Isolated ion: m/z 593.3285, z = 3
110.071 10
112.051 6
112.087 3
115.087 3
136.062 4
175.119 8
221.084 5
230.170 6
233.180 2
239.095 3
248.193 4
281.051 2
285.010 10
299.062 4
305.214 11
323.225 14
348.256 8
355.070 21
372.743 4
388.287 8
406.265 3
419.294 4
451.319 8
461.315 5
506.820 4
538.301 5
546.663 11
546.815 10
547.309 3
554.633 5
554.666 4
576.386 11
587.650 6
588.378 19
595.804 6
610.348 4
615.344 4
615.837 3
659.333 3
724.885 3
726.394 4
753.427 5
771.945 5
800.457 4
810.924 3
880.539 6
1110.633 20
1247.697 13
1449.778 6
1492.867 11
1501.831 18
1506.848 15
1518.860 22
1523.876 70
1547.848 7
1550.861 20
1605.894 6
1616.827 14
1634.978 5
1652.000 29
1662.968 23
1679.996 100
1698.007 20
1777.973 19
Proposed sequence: (tmtpro)-RPPRS(ph)PDHK(tmtpro) (90%)
Modified residues: a TMTpro tag on the N-terminus, phosphorylation on S5 and a TMTpro tag on K9; Chemical formula: C62[13C]14H127N20[15N]4O22P; Monoisotopic mass: 1776.9645 Da; Share of listed intensity explained: 17%; Backbone bonds with an ion: 5 of 8; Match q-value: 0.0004; Protein: Glutamate receptor ionotropic, NMDA 2B (Grin2b, Q00960); Position in protein: 1112-1120; Species: Rattus norvegicus; Precursor neutral mass: 1776.964 Da; Order not fixed by the main ion series: P2-R4, P6-D7
Peak identities:
110.071 imm(H)
112.087 imm(R-NH3)
305.214 tag ion
406.265 b4 2+
451.319 y1
461.315 b1
546.815 b7-H3PO4 2+
587.650 parent-NH3 3+
588.378 y2
595.804 b7 2+
610.348 y8-H3PO4 2+
615.344 b8-H3PO4 2+
659.333 y8 2+
800.457 y4
880.539 b5-H3PO4
1777.973 parent

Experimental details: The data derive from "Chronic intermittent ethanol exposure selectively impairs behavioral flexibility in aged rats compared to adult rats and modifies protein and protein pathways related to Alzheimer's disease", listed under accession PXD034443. Source organism: Rattus norvegicus. Conditions of this sample: material: hippocampus; time: aged (70 weeks old at start); extract: phosphopeptide enrichment; tmt mix: ethanol gavage and water gavage rats; fraction: 4. Proteolysis: trypsin. What were the spectra measured on? Q Exactive HF.